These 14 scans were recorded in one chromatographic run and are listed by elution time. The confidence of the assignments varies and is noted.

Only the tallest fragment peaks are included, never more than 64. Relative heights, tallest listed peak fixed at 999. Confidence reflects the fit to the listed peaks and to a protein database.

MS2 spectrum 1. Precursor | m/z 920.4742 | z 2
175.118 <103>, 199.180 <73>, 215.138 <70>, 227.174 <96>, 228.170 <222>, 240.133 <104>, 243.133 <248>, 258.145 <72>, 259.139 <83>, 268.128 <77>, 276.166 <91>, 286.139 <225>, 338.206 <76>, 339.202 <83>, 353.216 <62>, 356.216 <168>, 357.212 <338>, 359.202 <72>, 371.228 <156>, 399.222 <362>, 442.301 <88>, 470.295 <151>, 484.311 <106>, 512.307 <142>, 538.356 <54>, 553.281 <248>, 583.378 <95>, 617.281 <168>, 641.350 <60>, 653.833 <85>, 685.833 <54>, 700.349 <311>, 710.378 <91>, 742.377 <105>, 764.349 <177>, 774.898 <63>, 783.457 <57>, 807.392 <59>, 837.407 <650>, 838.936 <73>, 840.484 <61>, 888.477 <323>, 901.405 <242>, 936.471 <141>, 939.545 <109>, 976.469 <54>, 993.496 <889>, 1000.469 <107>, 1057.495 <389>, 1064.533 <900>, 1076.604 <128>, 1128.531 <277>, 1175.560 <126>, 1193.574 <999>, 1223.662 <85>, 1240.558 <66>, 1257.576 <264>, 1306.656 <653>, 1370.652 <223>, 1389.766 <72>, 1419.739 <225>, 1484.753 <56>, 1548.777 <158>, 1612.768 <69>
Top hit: VKELLEAGVHFGHM[Oxidation]TR
Confidence in the match: fairly confident
Could also be: VKELLEAGVHFGH[Oxidation]MTR [doubtful]
Positional isomers that this scan does not fully resolve.
Precursor error: -6.7 ppm
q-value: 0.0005
What each peak is under the best match: 175.118: y1, 228.170: b2, 259.139: y2-NH3, 276.166: y2, 338.206: ELL-H2O internal, 339.202: b3-H2O, 353.216: KEL-H2O internal, 356.216: ELL internal, 357.212: b3, 359.202: y3-CH4SO, 371.228: KEL internal, 442.301: a4, 470.295: b4, 484.311: KELL internal, 553.281: y5-CH4SO, 583.378: b5, 617.281: y5, 653.833: y12-CH4SO^2, 685.833: y12^2, 700.349: y6-CH4SO, 710.378: y13-CH4SO^2, 742.377: y13^2, 764.349: y6, 783.457: b7, 837.407: y7-CH4SO, 840.484: b8, 888.477: p-CH4SO^2, 901.405: y7, 936.471: y8-CH4SO, 939.545: b9, 993.496: y9-CH4SO, 1000.469: y8, 1057.495: y9, 1064.533: y10-CH4SO, 1076.604: b10, 1128.531: y10, 1193.574: y11-CH4SO, 1223.662: b11, 1240.558: y11-NH3, 1257.576: y11, 1306.656: y12-CH4SO, 1370.652: y12, 1419.739: y13-CH4SO, 1548.777: y14-CH4SO, 1612.768: y14

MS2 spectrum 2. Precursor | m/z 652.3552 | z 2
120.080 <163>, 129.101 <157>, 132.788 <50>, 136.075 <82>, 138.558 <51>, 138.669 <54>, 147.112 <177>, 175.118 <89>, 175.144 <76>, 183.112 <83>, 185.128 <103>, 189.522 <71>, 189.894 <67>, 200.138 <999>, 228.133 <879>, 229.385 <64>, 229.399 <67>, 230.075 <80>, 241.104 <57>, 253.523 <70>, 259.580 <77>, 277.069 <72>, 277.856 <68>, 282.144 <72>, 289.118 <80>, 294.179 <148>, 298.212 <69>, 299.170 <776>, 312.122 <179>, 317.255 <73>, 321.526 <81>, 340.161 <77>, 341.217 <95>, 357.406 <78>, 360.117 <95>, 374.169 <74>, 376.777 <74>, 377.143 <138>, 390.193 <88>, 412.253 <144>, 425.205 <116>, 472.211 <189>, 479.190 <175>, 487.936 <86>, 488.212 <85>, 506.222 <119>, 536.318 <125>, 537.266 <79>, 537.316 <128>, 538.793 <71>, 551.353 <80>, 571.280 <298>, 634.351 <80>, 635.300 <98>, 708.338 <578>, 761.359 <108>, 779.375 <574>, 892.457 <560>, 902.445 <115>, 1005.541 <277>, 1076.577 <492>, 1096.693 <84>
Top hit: NIAIIAHVDH[Oxidation]GK
Confidence in the match: leaning
What each peak is: 129.101: y1-H2O, 147.112: y1, 185.128: IA internal, 200.138: a2, 228.133: b2, 282.144: b3-NH3, 298.212: IAI internal, 299.170: b3, 340.161: y3-NH3, 390.193: y7^2, 412.253: b4, 472.211: y4, 538.793: y10^2, 571.280: y5, 708.338: y6, 761.359: y7-H2O, 779.375: y7, 892.457: y8, 1005.541: y9, 1076.577: y10

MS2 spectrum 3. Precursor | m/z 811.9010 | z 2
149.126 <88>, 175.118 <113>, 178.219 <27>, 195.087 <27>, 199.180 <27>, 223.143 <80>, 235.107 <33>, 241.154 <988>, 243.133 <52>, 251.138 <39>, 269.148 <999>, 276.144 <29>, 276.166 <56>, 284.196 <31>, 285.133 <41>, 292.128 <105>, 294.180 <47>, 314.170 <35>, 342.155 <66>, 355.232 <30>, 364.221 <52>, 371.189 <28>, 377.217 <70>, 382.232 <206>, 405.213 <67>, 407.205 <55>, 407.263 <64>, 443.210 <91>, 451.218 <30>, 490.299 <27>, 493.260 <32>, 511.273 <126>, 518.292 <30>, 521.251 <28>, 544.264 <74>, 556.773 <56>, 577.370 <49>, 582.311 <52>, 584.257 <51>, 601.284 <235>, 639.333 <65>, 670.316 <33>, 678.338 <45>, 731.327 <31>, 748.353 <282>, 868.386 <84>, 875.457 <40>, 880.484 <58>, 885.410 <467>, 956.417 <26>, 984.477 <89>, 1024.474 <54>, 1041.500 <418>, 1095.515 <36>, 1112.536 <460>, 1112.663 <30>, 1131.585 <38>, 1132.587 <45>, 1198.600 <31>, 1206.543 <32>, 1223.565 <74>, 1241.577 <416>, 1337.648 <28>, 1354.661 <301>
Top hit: [Delta:H(2)C(2)]-ELLEAGVHFGHMTR
Confidence in the match: fairly confident
Precursor error: -9.9 ppm
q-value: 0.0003
What each peak is: 175.118: y1, 195.087: GH internal, 241.154: a2, 243.133: LE internal, 251.138: b2-H2O, 269.148: b2, 276.166: y2, 285.133: HF internal, 314.170: LEA internal, 342.155: HFG internal, 364.221: b3-H2O, 371.189: LEAG internal, 382.232: b3, 407.205: y3, 443.210: y7^2, 493.260: b4-H2O, 511.273: b4, 521.251: y9^2, 544.264: y4, 556.773: y10^2, 582.311: b5, 584.257: y5-NH3, 601.284: y5, 639.333: b6, 731.327: y6-NH3, 748.353: y6, 868.386: y7-NH3, 875.457: b8, 885.410: y7, 984.477: y8, 1024.474: y9-NH3, 1041.500: y9, 1095.515: y10-NH3, 1112.536: y10, 1198.600: b11-H2O, 1223.565: y11-H2O, 1241.577: y11, 1354.661: y12

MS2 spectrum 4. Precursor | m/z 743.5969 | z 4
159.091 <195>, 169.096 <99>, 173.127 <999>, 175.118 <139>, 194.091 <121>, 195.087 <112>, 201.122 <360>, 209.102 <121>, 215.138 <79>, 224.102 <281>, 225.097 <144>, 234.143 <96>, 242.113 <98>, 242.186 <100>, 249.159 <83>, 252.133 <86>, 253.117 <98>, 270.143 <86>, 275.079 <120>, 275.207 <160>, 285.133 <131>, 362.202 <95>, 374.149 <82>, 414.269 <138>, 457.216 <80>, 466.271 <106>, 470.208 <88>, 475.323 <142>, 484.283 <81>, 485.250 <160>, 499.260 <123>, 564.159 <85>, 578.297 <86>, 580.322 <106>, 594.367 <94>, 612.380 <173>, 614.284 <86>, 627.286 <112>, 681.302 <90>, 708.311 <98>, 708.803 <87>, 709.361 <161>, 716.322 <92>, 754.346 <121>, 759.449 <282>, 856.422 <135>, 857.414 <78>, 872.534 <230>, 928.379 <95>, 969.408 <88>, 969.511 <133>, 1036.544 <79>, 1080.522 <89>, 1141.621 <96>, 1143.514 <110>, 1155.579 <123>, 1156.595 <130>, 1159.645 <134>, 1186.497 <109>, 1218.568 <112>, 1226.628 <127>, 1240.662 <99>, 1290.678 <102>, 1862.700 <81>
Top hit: TVVC[Carbamidomethyl]NIGHFDNEIDMAWLNKN[Deamidated]HGASK
Confidence in the match: fairly confident
Precursor error: -5.6 ppm
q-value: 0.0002
What each peak is: 159.091: imm. W, 173.127: a2, 201.122: b2, 234.143: y2, 362.202: y4, 374.149: VC[Carbamidomethyl]N internal, 485.250: y9^2, 499.260: y5, 578.297: y10^2, 614.284: y6, 856.422: y8, 969.511: y9, 1143.514: b10, 1155.579: y10, 1226.628: y11

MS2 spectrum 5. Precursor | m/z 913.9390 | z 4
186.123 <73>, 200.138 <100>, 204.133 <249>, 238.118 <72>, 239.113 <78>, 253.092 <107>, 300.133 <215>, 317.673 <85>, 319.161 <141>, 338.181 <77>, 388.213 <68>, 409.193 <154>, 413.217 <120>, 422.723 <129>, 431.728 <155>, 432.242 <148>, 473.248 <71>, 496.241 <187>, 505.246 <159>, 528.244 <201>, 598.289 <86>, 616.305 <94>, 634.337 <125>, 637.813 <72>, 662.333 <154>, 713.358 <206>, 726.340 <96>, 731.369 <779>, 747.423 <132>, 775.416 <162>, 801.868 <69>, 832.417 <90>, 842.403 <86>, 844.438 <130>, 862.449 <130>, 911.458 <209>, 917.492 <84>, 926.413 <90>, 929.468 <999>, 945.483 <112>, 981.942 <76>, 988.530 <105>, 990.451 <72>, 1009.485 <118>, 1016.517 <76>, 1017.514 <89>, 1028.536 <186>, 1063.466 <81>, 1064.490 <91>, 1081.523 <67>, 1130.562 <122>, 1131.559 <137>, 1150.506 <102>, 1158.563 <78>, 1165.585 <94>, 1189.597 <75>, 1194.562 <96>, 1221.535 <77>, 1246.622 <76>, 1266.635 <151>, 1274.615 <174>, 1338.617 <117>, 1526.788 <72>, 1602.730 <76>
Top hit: HDRPGVLSM[Oxidation]ANSGPGTNGSQFFITHVPTPW[Oxidation]LDGK
Confidence in the match: leaning
What each peak is: 186.123: y2-H2O, 204.133: y2, 239.113: TH internal, 253.092: b2, 300.133: PW[Oxidation] internal, 319.161: y3, 338.181: THV internal, 388.213: b7^2, 409.193: b3, 413.217: PW[Oxidation]L internal, 422.723: b8-H2O^2, 431.728: b8^2, 432.242: y4, 496.241: b9-H2O^2, 505.246: b9^2, 528.244: PW[Oxidation]LD internal, 616.305: y5-H2O, 634.337: a6, 662.333: b6, 713.358: y6-H2O, 726.340: PTPW[Oxidation]LD internal, 731.369: y6, 747.423: a7, 775.416: b7, 832.417: y7, 844.438: b8-H2O, 862.449: b8, 911.458: y8-H2O, 926.413: b19^2, 929.468: y8, 945.483: b9-CH4SO, 981.942: b20-NH3^2, 990.451: b20^2, 1009.485: b9, 1016.517: b10-CH4SO, 1017.514: b10-CH4SO isotope, 1028.536: y9, 1130.562: b11-CH4SO, 1131.559: b11-CH4SO isotope, 1165.585: y10, 1194.562: b11, 1266.635: y11, 1274.615: b13-CH4SO, 1338.617: b13, 1526.788: y13

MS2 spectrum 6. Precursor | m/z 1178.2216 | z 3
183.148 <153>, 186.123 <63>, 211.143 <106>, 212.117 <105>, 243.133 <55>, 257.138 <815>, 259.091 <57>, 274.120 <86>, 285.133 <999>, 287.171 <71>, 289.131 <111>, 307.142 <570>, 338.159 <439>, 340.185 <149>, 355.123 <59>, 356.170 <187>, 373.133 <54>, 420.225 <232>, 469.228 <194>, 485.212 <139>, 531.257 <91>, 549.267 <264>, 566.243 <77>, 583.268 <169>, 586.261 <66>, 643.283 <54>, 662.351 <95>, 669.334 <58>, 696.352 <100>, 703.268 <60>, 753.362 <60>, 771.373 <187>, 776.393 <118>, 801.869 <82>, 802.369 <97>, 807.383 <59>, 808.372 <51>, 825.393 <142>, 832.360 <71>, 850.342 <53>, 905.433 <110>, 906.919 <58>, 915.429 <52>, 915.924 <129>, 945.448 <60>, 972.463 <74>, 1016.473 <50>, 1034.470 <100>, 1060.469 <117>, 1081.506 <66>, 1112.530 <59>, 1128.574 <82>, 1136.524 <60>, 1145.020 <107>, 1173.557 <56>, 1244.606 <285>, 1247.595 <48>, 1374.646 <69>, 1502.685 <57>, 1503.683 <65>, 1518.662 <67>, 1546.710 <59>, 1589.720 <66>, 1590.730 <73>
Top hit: HFAETGKPLFSSH[Oxidation]M[Oxidation]IDLSEEPIEENIEIC[Carbamidomethyl]K
Confidence in the match: leaning
What each peak is: 183.148: PL-CO internal, 186.123: GK internal, 211.143: PL internal, 243.133: IE internal, 257.138: a2, 259.091: EE internal, 274.120: IC[Carbamidomethyl] internal, 285.133: b2, 287.171: TGK internal, 289.131: y2-H2O, 307.142: y2, 338.159: b3-H2O, 340.185: EPI internal, 355.123: EEN-H2O internal, 356.170: b3, 373.133: EEN internal, 420.225: y3, 469.228: EEPI internal, 485.212: b4, 531.257: y4-H2O, 549.267: y4, 583.268: PIEEN internal, 586.261: b5, 643.283: b6, 662.351: y5, 696.352: PIEENI internal, 753.362: b7-H2O, 771.373: b7, 776.393: y6, 801.869: b14^2, 802.369: b14^2 isotope, 905.433: y7, 906.919: b16-H2O^2, 915.924: b16^2, 972.463: b17^2, 1016.473: y8-H2O, 1034.470: y8, 1128.574: b10, 1145.020: b20^2, 1244.606: y10, 1502.685: y12, 1503.683: y12 isotope, 1589.720: y13, 1590.730: y13 isotope

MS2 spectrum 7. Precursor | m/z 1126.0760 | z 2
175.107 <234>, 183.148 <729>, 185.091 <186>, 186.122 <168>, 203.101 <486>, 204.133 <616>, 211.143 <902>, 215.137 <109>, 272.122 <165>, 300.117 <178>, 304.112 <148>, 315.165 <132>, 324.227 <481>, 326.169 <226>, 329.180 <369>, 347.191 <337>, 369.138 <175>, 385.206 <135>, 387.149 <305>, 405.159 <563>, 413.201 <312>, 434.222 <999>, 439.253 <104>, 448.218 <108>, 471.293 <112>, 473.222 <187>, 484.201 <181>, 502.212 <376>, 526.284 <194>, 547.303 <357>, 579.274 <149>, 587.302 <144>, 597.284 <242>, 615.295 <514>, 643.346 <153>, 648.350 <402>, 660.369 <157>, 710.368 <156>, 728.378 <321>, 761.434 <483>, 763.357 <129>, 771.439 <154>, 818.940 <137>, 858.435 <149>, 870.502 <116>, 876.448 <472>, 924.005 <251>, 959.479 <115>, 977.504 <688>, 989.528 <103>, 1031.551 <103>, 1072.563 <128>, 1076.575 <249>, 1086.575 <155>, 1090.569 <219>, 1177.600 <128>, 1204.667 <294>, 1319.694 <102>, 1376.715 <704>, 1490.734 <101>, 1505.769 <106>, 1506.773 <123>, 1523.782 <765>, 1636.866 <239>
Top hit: TTSDPIIFGDKVTDLTLSE[Methyl]GK
Confidence in the match: fairly confident
Precursor error: -11.4 ppm
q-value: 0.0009
What each peak is: 175.107: a2, 183.148: PI-CO internal, 185.091: b2-H2O, 186.122: y2-H2O, 203.101: b2, 204.133: y2, 211.143: PI internal, 215.137: LT internal, 272.122: b3-H2O, 300.117: SDP internal, 304.112: TSD internal, 324.227: PII internal, 326.169: DPI internal, 329.180: y3-H2O, 347.191: y3, 387.149: b4-H2O, 405.159: b4, 413.201: SDPI internal, 434.222: y4, 439.253: DPII internal, 448.218: FGDK internal, 471.293: PIIF internal, 484.201: b5-H2O, 502.212: b5, 547.303: y5, 587.302: a6, 597.284: b6-H2O, 615.295: b6, 648.350: y6, 710.368: b7-H2O, 728.378: b7, 761.434: y7, 818.940: y15^2, 924.005: y17^2, 977.504: y9, 1076.575: y10, 1204.667: y11, 1319.694: y12, 1376.715: y13, 1490.734: b14, 1505.769: y14-H2O, 1506.773: y14-NH3, 1523.782: y14, 1636.866: y15

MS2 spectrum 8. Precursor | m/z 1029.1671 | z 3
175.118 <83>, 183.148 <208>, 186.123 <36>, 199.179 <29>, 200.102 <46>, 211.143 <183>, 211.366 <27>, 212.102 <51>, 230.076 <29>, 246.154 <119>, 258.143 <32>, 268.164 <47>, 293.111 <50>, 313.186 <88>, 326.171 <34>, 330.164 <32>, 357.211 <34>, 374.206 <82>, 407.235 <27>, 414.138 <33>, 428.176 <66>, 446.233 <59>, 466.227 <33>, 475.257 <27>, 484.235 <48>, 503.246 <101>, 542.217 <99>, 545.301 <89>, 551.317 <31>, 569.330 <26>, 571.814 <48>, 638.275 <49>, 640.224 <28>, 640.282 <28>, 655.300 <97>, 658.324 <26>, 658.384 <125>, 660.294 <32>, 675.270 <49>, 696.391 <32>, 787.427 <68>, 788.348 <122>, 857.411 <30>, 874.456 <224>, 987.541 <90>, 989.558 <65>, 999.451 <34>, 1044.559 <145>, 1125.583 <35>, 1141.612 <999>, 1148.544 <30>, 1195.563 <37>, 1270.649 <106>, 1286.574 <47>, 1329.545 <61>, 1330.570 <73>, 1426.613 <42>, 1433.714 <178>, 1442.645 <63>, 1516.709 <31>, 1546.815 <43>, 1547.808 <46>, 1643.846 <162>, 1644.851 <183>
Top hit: IKDW[Oxidation]NDPNTDNIPIYEPGLSEIVAEAR
Confidence in the match: leaning
What each peak is: 175.118: y1, 183.148: IP-CO internal, 211.143: IP internal, 212.102: PN internal, 230.076: ND internal, 246.154: y2, 258.143: GLS internal, 268.164: PGL internal, 293.111: YE internal, 330.164: LSE internal, 357.211: b3, 374.206: PIY internal, 428.176: DPNT internal, 446.233: y4, 484.235: PGLSE internal, 503.246: PIYE internal, 542.217: PNTDN internal, 545.301: y5, 655.300: PNTDNI internal, 658.384: y6, 787.427: y7, 788.348: b6, 874.456: y8, 987.541: y9, 999.451: b8, 1044.559: y10, 1141.612: y11, 1270.649: y12, 1433.714: y13, 1442.645: b12, 1643.846: y15, 1644.851: y15 isotope

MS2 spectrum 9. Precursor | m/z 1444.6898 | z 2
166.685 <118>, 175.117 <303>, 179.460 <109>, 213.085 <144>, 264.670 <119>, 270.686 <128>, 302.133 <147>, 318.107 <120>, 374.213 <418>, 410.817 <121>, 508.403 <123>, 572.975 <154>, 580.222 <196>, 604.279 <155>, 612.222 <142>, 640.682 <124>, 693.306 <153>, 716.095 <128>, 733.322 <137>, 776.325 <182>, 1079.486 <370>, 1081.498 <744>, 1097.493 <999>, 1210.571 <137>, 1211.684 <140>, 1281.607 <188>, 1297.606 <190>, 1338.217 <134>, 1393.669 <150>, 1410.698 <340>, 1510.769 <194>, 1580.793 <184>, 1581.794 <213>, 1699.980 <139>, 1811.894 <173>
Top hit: TAEDYLGQTVTEAVITVP[Oxidation]AYFNDAQR
Confidence in the match: doubtful
What each peak is: 175.117: y1, 302.133: b3, 374.213: y3, 580.222: b5, 693.306: b6, 733.322: y6-NH3, 1079.486: y9-H2O, 1097.493: y9, 1297.606: y11, 1393.669: y12-NH3, 1410.698: y12, 1580.793: y14, 1581.794: y14 isotope

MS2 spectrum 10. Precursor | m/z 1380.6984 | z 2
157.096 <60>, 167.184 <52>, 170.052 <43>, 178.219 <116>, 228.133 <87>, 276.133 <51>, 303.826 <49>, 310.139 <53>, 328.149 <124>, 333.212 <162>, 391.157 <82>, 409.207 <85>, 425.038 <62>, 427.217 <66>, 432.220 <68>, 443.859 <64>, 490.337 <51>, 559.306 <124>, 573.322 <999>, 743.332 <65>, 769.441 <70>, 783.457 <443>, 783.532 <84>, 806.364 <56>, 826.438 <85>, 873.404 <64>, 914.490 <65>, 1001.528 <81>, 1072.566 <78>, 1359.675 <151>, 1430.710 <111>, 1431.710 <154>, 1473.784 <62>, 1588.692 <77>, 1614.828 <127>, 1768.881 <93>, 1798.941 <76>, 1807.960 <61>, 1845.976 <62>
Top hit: GVAFGADSGTVALALATGEASMPIPE[Methyl]SVK
Confidence in the match: tentative
What each peak is: 157.096: b2, 228.133: b3, 276.133: AFG internal, 310.139: PE[Methyl]S-H2O internal, 328.149: PE[Methyl]S internal, 333.212: y3, 391.157: FGAD internal, 427.217: PE[Methyl]SV internal, 432.220: b5, 573.322: y5, 783.457: y7, 914.490: y8, 1001.528: y9, 1072.566: y10, 1359.675: y13, 1430.710: y14, 1431.710: y14 isotope, 1614.828: y16, 1798.941: y18

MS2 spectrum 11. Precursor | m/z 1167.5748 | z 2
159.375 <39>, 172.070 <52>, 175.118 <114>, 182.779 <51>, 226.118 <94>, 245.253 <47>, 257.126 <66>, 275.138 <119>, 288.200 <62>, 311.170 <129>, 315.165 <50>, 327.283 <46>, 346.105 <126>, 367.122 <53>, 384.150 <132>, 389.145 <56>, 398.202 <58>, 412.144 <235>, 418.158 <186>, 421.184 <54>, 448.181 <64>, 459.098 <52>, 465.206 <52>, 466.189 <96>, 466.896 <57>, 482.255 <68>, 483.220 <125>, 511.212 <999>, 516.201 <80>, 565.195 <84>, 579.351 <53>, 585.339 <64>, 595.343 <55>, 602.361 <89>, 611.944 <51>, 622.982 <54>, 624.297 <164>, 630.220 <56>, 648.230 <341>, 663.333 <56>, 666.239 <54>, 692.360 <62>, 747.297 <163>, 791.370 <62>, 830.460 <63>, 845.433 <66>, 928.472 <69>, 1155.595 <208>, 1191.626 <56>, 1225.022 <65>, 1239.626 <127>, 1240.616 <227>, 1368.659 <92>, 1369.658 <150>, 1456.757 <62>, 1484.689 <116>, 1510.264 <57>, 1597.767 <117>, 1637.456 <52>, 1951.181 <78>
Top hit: [Delta:H(2)C(2)]-EFDM[Oxidation]TVITTVPNVSYLAYTK
Confidence in the match: tentative
What each peak is: 275.138: a2, 311.170: VPN internal, 398.202: PNVS internal, 418.158: b3, 482.255: y4, 565.195: b4, 595.343: y5, 648.230: b5-H2O, 666.239: b5, 747.297: b6-H2O, 845.433: y7, 1155.595: y10, 1456.757: y13

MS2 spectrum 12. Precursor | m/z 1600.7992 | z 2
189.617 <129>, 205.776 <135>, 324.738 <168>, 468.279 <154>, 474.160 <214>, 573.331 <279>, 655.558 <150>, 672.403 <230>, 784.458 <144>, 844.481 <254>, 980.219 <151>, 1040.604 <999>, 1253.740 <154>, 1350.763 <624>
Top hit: SSN[Deamidated]SIDGWDSVLSILQM[Oxidation]PGGVPVATVALNGAK
Confidence in the match: tentative
Could also be: SSNSIDGWDSVLSILQ[Deamidated]M[Oxidation]PGGVPVATVALNGAK [doubtful]
What each peak is under the best match: 468.279: PVATV internal, 474.160: DGWD internal, 573.331: y6, 672.403: y7, 844.481: y9, 1040.604: y11, 1350.763: y15

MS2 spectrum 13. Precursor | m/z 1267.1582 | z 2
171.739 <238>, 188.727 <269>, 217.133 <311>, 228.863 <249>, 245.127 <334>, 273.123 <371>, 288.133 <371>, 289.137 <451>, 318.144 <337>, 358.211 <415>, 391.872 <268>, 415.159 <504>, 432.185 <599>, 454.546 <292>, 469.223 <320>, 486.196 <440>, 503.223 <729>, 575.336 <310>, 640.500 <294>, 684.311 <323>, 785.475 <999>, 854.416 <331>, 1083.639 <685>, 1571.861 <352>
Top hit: [Delta:H(2)C(2)]-QYNAPFLFETNVGAGLPIIDTVK
Confidence in the match: tentative
What each peak is: 217.133: PF-CO internal, 245.127: PF internal, 318.144: b2, 358.211: PFL internal, 415.159: b3-NH3, 432.185: b3, 486.196: b4-NH3, 503.223: b4, 575.336: y5, 785.475: y7, 1083.639: y11

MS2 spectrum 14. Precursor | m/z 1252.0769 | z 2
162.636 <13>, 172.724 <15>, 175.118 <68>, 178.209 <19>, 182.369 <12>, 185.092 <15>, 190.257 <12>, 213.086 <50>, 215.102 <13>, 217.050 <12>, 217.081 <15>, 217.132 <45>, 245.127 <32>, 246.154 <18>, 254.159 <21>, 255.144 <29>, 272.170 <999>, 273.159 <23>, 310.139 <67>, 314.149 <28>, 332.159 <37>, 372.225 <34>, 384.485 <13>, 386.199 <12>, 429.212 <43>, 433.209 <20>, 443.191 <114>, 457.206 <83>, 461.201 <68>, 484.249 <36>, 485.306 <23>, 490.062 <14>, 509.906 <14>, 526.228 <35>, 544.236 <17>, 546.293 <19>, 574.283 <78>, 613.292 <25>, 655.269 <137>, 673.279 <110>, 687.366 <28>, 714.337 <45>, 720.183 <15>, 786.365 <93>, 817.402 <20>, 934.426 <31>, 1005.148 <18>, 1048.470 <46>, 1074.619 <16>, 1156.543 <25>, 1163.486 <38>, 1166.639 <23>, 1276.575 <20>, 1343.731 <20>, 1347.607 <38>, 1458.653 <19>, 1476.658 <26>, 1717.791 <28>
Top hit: [Delta:H(2)C(2)]-DAPFSEILQEAIDNGYTEPDPR
Confidence in the match: fairly confident
Precursor error: -6.3 ppm
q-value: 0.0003
What each peak is: 175.118: y1, 185.092: a2, 213.086: b2, 217.081: SE internal, 217.132: PF-CO internal, 245.127: PF internal, 254.159: y2-H2O, 255.144: y2-NH3, 272.170: y2, 310.139: b3, 314.149: PFS-H2O internal, 332.159: PFS internal, 429.212: a4, 457.206: b4, 461.201: PFSE internal, 484.249: y4, 526.228: b5-H2O, 544.236: b5, 574.283: PFSEI internal, 613.292: y5, 655.269: b6-H2O, 673.279: b6, 687.366: PFSEIL internal, 714.337: y6, 786.365: b7, 934.426: y8, 1048.470: y9, 1156.543: b10, 1163.486: y10, 1276.575: y11, 1347.607: y12, 1458.653: y13-H2O, 1476.658: y13, 1717.791: y15

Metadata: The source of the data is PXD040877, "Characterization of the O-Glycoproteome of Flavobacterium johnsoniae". This sample is of Flavobacterium johnsoniae UW101 origin. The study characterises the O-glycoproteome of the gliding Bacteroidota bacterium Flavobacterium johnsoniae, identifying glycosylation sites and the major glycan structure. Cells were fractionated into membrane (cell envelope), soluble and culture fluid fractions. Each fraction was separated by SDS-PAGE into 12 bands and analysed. Experimental condition: strain: UW101; material: soluble fraction; extract: SDS-PAGE gel bands, trypsin digest. The digestion used trypsin. The instrument in this experiment was Orbitrap Fusion Lumos.